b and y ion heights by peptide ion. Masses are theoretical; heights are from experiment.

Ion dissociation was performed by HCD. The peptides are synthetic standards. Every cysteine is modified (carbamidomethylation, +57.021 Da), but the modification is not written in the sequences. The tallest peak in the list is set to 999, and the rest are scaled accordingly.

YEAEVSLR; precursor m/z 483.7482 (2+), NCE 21
803.426: 110 y7
674.383: 999 y6
603.346: 160 y5
592.261: 20 b5
493.193: 60 b4
474.303: 190 y4
402.217: 10 y7^2
375.235: 140 y3
364.150: 130 b3
337.695: 20 y6^2
293.113: 919 b2
288.203: 20 y2
175.119: 20 y1

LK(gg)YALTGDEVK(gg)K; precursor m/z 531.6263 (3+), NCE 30
1003.542: 40 y8
976.510: 40 b8
890.458: 360 y7
861.483: 50 b7
804.461: 60 b6
789.410: 999 y6
732.389: 639 y5
703.414: 639 b5
619.325: 90 y10^2
617.362: 350 y4
590.330: 679 b4
519.293: 140 b3
488.319: 440 y3
445.733: 120 y7^2
431.245: 160 b7^2
402.734: 70 b6^2
395.209: 80 y6^2
389.251: 839 y2
366.698: 120 y5^2
356.229: 170 b2
352.211: 20 b5^2
295.668: 40 b4^2
147.113: 290 y1

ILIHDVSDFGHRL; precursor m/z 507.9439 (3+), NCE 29
1182.565: 10 y10
1045.506: 200 y9
930.479: 100 y8
893.473: 200 b8
831.411: 160 y7
778.446: 20 b7
744.379: 100 y6
704.870: 220 y12^2
695.865: 10 b12^2
691.414: 70 b6
648.328: 559 y11^2
629.352: 240 y5
591.786: 999 y10^2
523.257: 120 y9^2
482.283: 490 y4
477.318: 40 b4
465.743: 30 y8^2
447.240: 60 b8^2
425.262: 130 y3
416.209: 70 y7^2
372.693: 60 y6^2
315.180: 360 y5^2
296.676: 30 b5^2
288.203: 50 y2
241.645: 100 y4^2
227.175: 370 b2
213.135: 80 y3^2
132.102: 40 y1

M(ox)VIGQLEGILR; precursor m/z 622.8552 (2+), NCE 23
1097.668: 20 y10
1070.591: 40 b10
998.599: 799 y9
957.507: 70 b9
885.515: 999 y8
844.423: 20 b8
828.494: 130 y7
787.402: 80 b7
700.435: 240 y6
658.359: 100 b6
587.351: 220 y5
545.275: 110 b5
499.803: 160 y9^2
458.309: 180 y4
417.217: 60 b4
401.287: 20 y3
360.195: 729 b3
288.203: 160 y2
247.111: 549 b2
175.119: 70 y1

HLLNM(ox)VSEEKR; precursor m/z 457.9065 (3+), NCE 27
1069.498: 11 b9
894.435: 11 y7
747.400: 152 y6
724.381: 54 b6
648.331: 999 y5
625.313: 369 b5
617.827: 130 y10^2
561.299: 467 y4
504.743: 65 y8^2
478.277: 478 b4
447.721: 33 y7^2
432.257: 109 y3
406.210: 76 b7^2
374.203: 76 y6^2
364.234: 43 b3
362.694: 11 b6^2
324.669: 141 y5^2
313.160: 565 b5^2
303.214: 119 y2
251.150: 163 b2
239.642: 43 b4^2
216.632: 22 y3^2
175.119: 76 y1
152.111: 33 y2^2

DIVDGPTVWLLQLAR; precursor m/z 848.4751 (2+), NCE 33
1467.832: 80 y13
1450.794: 10 b13
1368.763: 470 y12
1253.736: 430 y11
1196.715: 350 y10
1099.662: 90 y9
998.615: 170 y8
983.483: 10 b9
899.546: 999 y7
797.404: 10 b8
713.467: 290 y6
698.336: 20 b7
627.372: 20 y11^2
600.383: 230 y5
598.861: 30 y10^2
500.235: 30 b5
487.299: 180 y4
443.214: 30 b4
359.240: 100 y3
328.187: 90 b3
246.156: 100 y2
229.118: 549 b2
175.119: 150 y1

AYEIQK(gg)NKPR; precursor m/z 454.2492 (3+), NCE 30
997.590: 20 y7
884.506: 140 y6
756.448: 170 y5
645.352: 300 y9^2
563.820: 999 y8^2
514.310: 150 y4
499.299: 529 y7^2
442.757: 190 y6^2
400.267: 60 y3
378.727: 60 y5^2
364.150: 60 b3
272.172: 250 y2
235.108: 210 b2
175.119: 40 y1

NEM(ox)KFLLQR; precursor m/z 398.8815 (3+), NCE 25
804.509: 40 y6
779.376: 30 b6
676.414: 280 y5
666.292: 100 b5
540.797: 60 y8^2
529.346: 460 y4
519.223: 30 b4
476.276: 300 y7^2
416.262: 999 y3
402.758: 70 y6^2
391.128: 30 b3
303.178: 529 y2
265.176: 30 y4^2
244.093: 50 b2
208.634: 80 y3^2
175.119: 130 y1

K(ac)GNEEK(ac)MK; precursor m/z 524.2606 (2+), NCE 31
877.408: 999 y7
820.387: 589 y6
706.344: 250 y5
577.301: 310 y4
448.259: 170 y3
342.177: 210 b3
278.153: 220 y2
228.134: 549 b2
147.113: 639 y1

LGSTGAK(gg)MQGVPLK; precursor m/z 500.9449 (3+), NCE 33
1142.635: 50 y10
1085.614: 20 y9
1014.576: 70 y8
860.429: 20 b8
772.439: 250 y7
729.389: 60 b7
694.372: 60 y13^2
665.861: 40 y12^2
641.398: 170 y6
622.345: 60 y11^2
571.821: 50 y10^2
543.310: 40 y9^2
513.340: 250 y5
507.792: 50 y8^2
487.251: 20 b6
456.318: 50 y4
357.250: 999 y3
260.197: 90 y2
258.145: 40 b3
171.113: 200 b2
147.113: 190 y1

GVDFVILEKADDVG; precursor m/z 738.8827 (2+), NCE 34
1302.658: 180 b12
1205.641: 20 y11
1187.631: 20 b11
1072.604: 40 b10
1058.573: 80 y10
959.504: 280 y9
873.472: 30 b8
846.420: 250 y8
744.429: 30 b7
733.336: 210 y7
631.345: 100 b6
604.294: 270 y6
518.261: 260 b5
419.193: 500 b4
272.124: 999 b3
175.108: 100 y2
157.097: 350 b2

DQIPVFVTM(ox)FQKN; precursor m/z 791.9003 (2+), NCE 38
1226.624: 40 y10
1030.503: 50 y8
883.434: 20 y7
784.366: 50 y6
683.318: 20 y5
536.283: 40 y4
389.214: 30 y3
357.177: 40 b3
261.156: 90 y2
244.093: 999 b2
133.061: 350 y1

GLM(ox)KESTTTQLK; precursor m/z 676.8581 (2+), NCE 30
1206.604: 86 b11
1182.604: 86 y10
1093.519: 143 b10
1035.568: 685 y9
965.461: 57 b9
907.473: 999 y8
864.413: 57 b8
778.430: 742 y7
763.365: 29 b7
691.398: 200 y6
662.318: 57 b6
648.347: 86 y11^2
591.805: 970 y10^2
590.351: 143 y5
575.286: 200 b5
547.263: 86 b10^2
518.288: 200 y9^2
489.303: 143 y4
446.243: 86 b4
388.255: 86 y3
318.148: 314 b3
260.197: 285 y2
171.113: 228 b2
147.113: 285 y1

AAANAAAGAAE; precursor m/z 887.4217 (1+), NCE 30
740.369: 184 b10
669.331: 736 b9
598.294: 644 b8
541.273: 355 b7
489.230: 145 y6
470.236: 789 b6
418.193: 184 y5
399.199: 999 b5
328.162: 710 b4
214.119: 145 b3